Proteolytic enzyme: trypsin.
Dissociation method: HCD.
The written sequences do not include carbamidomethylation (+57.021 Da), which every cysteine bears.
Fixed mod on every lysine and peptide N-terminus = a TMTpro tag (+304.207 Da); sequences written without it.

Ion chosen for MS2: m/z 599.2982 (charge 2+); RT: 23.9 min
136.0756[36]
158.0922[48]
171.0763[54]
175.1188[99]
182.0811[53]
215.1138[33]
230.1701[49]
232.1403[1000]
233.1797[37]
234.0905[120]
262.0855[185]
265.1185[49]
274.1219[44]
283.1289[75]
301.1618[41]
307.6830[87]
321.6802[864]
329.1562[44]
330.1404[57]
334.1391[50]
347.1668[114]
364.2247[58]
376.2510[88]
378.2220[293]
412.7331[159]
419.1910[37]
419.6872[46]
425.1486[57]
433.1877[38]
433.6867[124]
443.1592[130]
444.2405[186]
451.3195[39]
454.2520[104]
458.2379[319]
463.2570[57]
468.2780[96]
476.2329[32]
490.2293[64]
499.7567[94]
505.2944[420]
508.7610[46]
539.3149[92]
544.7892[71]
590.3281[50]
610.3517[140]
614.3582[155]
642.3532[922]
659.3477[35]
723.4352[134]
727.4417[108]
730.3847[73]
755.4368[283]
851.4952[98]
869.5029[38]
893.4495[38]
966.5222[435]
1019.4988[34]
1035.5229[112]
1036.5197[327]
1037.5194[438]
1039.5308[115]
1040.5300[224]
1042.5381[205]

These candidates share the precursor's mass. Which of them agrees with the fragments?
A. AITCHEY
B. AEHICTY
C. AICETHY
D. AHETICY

B

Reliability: almost certain, 98%
Peaks accounted for:
* 182.0811 = y(1)
* 283.1289 = y(2)
* 443.1592 = y(3)
* 376.2510 = b(1)
* 505.2944 = b(2)
* 642.3532 = b(3)
* 755.4368 = b(4)
* 378.2220 = b(4)++
* 458.2379 = b(5)++
* 508.7610 = b(6)++
* 265.1185 = y(2)-H2O
* 425.1486 = y(3)-H2O
* 499.7567 = b(6)-H2O++
* 614.3582 = a(3)
* 727.4417 = a(4)
* 136.0756 = immonium Y